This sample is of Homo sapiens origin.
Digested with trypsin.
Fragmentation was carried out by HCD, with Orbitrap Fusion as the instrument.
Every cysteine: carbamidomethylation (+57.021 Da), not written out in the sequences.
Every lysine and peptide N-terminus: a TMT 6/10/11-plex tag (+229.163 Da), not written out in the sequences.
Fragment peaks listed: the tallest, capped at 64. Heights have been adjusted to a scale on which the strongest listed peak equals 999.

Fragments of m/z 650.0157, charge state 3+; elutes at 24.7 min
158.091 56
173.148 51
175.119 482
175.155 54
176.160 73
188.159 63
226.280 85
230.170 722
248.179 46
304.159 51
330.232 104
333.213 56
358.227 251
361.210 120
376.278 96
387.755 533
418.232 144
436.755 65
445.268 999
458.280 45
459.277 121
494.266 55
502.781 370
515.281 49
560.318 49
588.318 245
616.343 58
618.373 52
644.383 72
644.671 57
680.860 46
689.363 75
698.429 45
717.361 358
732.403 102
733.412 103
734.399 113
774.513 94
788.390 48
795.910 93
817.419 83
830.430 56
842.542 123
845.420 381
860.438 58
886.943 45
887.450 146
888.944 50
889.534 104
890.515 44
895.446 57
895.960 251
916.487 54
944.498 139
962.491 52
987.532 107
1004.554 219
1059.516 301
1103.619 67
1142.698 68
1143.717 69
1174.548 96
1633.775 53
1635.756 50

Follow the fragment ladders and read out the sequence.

Taking the precursor at m/z 650.0157 with its charge of 3+, we get a neutral mass of 1947.025 Da.

The y-ion series, read from the C-terminus, with a start of 19.018 (water plus a proton):
y1 175.119: +156.101 = R
y2 304.159: +129.040 = E
y4 774.513: +470.354 = a gap consistent with K(+229.16) + L/I
y5 889.534: +115.021 = D
y6 1004.554: +115.020 = a gap consistent with D
y7 1103.619: +99.065 = V
Interval from the last y ion to the full peptide (MH+): 844.41 = an unread stretch

Start at 1.007 (a proton) and follow the b series from the N-terminus:
b1 358.227: +357.220 = Q with the terminal +229.16
b2 459.277: +101.050 = T
b3 588.318: +129.041 = E
b4 717.361: +129.043 = E
b5 845.420: +128.059 = Q
b6 944.498: +99.078 = V
b7 1059.516: +115.018 = a gap consistent with D
b8 1174.548: +115.032 = D

Sequence with mass gaps: QTEEQV<115.018>D<470.354>ER.

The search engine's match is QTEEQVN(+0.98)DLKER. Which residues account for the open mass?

N(+0.98) weighs 115.027, for the gap of 115.018.
LK(+229.16) weighs 470.342, for the gap of 470.354.
Its calculated mass is 1947.031 Da, and the precursor gives 1947.025.

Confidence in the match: confident
Labelled peaks: 158.091 = y1-NH3; 175.119 = y1; 230.170 = intact tag; 304.159 = y2; 330.232 = a1; 358.227 = b1; 387.755 = y4²⁺; 436.755 = y5-NH3²⁺; 445.268 = y5²⁺; 459.277 = b2; 494.266 = y6-NH3²⁺; 502.781 = y6²⁺; 560.318 = a3; 588.318 = b3; 616.343 = y8²⁺; 644.383 = y3-NH3; 680.860 = y9²⁺; 689.363 = a4; 717.361 = b4; 774.513 = y4; 795.910 = y11²⁺; 817.419 = a5; 845.420 = b5; 887.450 = b11²⁺; 889.534 = y5; 916.487 = a6; 944.498 = b6; 987.532 = y6-NH3; 1004.554 = y6; 1059.516 = b7; 1103.619 = y7; 1174.548 = b8